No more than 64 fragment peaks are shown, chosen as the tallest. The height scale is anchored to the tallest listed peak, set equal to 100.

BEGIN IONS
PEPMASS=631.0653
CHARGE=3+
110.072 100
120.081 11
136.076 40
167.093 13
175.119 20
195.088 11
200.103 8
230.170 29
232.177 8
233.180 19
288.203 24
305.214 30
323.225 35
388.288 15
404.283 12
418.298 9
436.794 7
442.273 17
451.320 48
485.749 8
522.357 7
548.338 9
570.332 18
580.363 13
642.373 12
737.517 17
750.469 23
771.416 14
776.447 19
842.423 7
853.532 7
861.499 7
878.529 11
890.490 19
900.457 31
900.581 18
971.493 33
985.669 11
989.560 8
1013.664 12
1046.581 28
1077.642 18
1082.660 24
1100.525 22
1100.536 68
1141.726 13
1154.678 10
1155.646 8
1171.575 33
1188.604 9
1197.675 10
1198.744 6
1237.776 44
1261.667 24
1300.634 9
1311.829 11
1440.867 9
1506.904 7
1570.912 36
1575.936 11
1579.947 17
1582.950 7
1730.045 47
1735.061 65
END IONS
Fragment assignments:
y1: 451.320
y2: 580.363
y4: 750.469
y5: 878.529
y7: 1154.678
b1: 737.517
b2: 900.581
b3: 1013.664
b4: 1141.726
b5: 1198.744
b6: 1311.829
b7: 1440.867
y5-NH3: 861.499
a3: 985.669
imm(Y): 136.076
tag ion: 305.214
Peptide: (+304.21)-K(+304.21)YIQGLEK(+304.21)
How sure: 99%
Modifications: a TMTpro tag on the N-terminus, a TMTpro tag on K1 and a TMTpro tag on K8; Elemental formula: C69[13C]21H150N14[15N]6O22; Theoretical neutral mass: 1890.1760 Da; Intensity explained: 22%; Cleavages seen: 7 of 7; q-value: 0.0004; Species: Python bivittatus; Order not shown by the fragments: none

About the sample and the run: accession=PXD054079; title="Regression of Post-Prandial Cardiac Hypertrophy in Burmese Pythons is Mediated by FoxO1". The sample comes from Python bivittatus. Sample details: material: heart ventricle tissue; mixed: pooled feeding timepoints (TMT multiplex). Protease used: trypsin. For these measurements the instrument was Q Exactive HF-X. Peaks come from MaxQuant's processed lists, in which most multiply charged fragments are given as 1+.